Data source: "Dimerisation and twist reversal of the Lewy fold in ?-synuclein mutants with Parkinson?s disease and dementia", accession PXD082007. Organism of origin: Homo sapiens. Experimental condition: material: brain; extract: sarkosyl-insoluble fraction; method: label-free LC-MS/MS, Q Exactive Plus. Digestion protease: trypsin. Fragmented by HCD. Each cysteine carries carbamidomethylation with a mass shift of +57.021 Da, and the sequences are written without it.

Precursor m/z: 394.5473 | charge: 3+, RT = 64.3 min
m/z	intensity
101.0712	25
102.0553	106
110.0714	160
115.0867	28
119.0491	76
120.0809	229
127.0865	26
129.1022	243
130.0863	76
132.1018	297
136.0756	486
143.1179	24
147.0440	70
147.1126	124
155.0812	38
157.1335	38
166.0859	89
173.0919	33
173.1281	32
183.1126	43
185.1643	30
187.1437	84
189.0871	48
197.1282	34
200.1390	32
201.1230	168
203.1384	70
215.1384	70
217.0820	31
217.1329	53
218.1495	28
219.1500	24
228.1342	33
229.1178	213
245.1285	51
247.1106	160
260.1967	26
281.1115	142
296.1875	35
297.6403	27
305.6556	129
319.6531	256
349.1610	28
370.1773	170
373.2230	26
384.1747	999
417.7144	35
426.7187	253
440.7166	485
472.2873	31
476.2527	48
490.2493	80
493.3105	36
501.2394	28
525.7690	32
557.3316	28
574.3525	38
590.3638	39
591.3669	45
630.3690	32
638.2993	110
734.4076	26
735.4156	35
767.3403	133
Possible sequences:
* NRETHEIVAL: confident
Mass error: +0.0 ppm
Intensity explained: 41%
Cleavages seen: 6 of 9
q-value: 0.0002
Source protein: Cyclin-dependent kinase 5 (CDK5, Q00535)
Position in protein: 23-32
Organism: Homo sapiens
Termini: one end was not made by the enzyme
Fragment matches: 132.1018 = y1; 203.1384 = y2; 501.2394 = b4; 638.2993 = b5; 319.6531 = b5++; 767.3403 = b6; 384.1747 = b6++; 440.7166 = b7++; 490.2493 = b8++; 525.7690 = b9++; 102.0553 = imm E; 110.0714 = imm H